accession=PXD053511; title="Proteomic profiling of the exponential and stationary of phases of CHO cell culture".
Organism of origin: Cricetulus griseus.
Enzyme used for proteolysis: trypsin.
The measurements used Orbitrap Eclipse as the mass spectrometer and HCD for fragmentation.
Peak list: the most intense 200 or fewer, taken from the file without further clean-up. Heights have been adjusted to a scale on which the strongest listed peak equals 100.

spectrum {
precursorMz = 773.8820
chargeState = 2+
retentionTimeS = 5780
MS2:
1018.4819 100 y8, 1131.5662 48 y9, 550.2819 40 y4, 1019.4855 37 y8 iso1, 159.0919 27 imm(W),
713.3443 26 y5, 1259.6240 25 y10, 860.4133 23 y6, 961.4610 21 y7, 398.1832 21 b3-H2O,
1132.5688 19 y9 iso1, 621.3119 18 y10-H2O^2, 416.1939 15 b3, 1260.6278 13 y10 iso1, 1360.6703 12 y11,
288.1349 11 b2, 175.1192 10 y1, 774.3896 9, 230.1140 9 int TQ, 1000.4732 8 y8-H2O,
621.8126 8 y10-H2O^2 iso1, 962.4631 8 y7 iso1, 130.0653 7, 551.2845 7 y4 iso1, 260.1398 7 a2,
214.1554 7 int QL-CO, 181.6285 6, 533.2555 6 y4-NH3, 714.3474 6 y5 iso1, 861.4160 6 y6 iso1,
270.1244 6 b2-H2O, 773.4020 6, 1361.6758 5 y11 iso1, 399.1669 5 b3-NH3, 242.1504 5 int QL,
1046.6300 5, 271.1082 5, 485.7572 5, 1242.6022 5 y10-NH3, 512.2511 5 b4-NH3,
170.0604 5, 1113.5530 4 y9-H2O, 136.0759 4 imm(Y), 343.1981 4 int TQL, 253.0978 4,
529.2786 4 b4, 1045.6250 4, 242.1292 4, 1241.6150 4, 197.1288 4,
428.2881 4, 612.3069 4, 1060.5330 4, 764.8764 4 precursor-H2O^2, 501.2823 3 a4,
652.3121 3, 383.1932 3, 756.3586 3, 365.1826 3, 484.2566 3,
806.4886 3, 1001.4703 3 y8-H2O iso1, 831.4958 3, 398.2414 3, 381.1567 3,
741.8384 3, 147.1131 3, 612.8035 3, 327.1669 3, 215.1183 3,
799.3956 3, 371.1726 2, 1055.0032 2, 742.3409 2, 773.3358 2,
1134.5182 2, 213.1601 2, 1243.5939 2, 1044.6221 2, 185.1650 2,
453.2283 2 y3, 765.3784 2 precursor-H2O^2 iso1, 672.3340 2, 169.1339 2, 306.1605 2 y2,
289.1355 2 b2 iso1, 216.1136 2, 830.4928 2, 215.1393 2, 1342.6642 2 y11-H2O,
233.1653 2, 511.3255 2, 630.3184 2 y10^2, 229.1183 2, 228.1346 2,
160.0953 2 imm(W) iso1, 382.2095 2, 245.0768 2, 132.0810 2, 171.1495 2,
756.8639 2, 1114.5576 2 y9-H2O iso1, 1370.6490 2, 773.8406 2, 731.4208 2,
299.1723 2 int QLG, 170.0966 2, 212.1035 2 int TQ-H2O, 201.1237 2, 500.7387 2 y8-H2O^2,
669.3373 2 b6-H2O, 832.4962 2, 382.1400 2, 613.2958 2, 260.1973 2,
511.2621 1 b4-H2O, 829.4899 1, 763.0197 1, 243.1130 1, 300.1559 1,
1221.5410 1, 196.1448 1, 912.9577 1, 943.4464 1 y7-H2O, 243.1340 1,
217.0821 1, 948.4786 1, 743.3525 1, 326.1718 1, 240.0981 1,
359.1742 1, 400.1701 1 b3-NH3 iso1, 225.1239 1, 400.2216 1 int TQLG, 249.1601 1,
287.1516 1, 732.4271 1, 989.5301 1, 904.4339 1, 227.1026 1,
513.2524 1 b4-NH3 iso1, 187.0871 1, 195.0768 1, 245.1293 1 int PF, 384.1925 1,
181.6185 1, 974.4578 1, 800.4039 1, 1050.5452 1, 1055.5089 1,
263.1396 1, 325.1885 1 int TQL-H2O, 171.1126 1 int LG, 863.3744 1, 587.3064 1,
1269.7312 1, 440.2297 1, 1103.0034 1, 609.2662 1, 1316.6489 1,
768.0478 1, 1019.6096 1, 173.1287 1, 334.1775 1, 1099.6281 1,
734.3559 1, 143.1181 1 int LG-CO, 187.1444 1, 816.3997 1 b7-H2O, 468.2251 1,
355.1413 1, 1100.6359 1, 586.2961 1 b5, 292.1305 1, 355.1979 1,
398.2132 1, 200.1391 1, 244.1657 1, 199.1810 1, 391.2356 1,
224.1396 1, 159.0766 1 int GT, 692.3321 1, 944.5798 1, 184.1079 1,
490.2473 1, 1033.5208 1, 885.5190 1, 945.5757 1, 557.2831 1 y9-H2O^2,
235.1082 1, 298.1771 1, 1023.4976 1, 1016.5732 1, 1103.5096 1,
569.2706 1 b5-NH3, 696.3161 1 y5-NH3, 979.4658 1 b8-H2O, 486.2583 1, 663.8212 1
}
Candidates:
1. WTQLGTFYPFMR (99%)
Chemical formula: C75H103N17O17S; Theoretical neutral mass: 1545.7439 Da; Error: +3.6 ppm; Intensity explained: 71%; Bonds covered: 11 of 11; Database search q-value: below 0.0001; Observed mass: 1545.749 Da; Residues whose order the peaks leave open: none